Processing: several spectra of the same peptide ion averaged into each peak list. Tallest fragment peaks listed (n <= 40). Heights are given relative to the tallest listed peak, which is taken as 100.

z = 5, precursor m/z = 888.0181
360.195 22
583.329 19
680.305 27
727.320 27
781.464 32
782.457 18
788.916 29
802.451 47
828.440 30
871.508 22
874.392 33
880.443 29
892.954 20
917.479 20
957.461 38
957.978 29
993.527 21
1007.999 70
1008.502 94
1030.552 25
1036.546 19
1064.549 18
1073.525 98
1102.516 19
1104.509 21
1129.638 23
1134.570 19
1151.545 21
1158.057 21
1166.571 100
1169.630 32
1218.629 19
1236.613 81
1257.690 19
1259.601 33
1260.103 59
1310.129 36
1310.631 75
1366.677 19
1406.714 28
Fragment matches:
802.451	y6
917.479	y7 +D
1030.552	y8 +I
1129.638	y9 +V
1257.690	y10 +Q
828.440	y13^2 +NFH
892.954	y14^2 +E
957.461	y15^2 +E
1007.999	y16^2 +T
1073.525	y17^2 +M
1166.571	y18^2 +W
1259.601	y19^2 +W
1310.129	y20^2 +T
1366.677	y21^2 +L
1158.057	y18-17^2
957.978	y15^2 isotope
1008.502	y16^2 isotope
1260.103	y19^2 isotope
1310.631	y20^2 isotope
Hits:
- VMPQSN[+0.9840]WN[+0.9840]FLDQELLTWWMTEENFHQVIDHFLVMR (90%)
Elemental formula: C204H291N49O57S3
Intensity explained: 61%
Backbone bonds with an ion: 14 of 34
Taxon: Escherichia coli
Order not shown by the fragments: V1-L14, N23-H25, H30-R35

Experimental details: The analysed material came from Escherichia coli. Fragmentation type: HCD.